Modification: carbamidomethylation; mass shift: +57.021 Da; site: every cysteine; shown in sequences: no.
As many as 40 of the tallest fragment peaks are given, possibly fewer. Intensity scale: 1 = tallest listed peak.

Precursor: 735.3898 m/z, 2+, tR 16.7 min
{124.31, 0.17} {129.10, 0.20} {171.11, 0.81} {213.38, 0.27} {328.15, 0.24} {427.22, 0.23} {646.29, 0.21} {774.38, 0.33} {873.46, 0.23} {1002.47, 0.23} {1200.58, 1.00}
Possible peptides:
#1 IGVPTEVKNNENR (prob. 90%)
Modifications: none
Molecular formula: C61H104N20O22
Calculated mass: 1468.7634 Da
Precursor mass error: +1.1 ppm
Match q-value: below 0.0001
Precursor neutral mass: 1468.765 Da
Assigned peaks:
* 171.11 = b2
* 774.38 = y6
* 328.15 = internal PTE
* 873.46 = y7
* 427.22 = internal VPTE
* 646.29 = y5

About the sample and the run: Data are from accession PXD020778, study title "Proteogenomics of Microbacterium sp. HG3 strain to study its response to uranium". The biological source of the sample is Microbacterium sp. The sample: strain: HG3. Cleaved with trypsin. Mass spectrometer: Q Exactive HF.